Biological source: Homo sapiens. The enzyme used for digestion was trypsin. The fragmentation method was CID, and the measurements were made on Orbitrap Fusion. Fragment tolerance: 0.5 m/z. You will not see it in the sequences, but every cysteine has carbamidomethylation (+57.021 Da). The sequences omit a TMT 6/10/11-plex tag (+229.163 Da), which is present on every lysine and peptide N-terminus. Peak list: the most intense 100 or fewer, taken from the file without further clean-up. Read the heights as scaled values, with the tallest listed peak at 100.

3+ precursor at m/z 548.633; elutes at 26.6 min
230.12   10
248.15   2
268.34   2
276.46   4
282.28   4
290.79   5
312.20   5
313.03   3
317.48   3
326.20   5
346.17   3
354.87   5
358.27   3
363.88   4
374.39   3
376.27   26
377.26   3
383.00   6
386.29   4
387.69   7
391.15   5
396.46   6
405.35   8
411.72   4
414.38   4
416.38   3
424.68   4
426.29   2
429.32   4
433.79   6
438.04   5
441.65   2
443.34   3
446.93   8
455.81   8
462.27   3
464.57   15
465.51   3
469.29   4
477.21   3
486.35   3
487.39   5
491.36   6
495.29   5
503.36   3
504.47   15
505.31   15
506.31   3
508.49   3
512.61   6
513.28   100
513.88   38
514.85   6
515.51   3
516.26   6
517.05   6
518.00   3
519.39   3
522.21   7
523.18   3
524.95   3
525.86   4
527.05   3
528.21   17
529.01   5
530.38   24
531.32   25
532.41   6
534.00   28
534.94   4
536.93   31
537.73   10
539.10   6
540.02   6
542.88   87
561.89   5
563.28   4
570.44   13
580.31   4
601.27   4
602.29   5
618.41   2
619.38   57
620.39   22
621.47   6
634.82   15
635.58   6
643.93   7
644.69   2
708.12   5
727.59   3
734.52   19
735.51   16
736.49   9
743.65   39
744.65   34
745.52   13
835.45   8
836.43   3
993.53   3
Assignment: RGHAGTTDNEK
P(correct): 99%
Runners-up: -
Modifications: only the fixed ones; Share of listed intensity explained: 40%; Bonds covered: 9 of 10; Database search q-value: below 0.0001
Peak identities:
mz,ion
513.28,b8^2
542.88,precursor-H2O^3
619.38,y3
376.27,y1
620.39,y3 M+1
734.52,y4
505.31,y2
504.47,b8-H2O^2
634.82,b10^2
570.44,b9^2
455.81,b7^2
835.45,y5
580.31,b3
386.29,b1
377.26,y1 M+1
506.31,y2 M+1
993.53,y7
443.34,b2
836.43,y5 M+1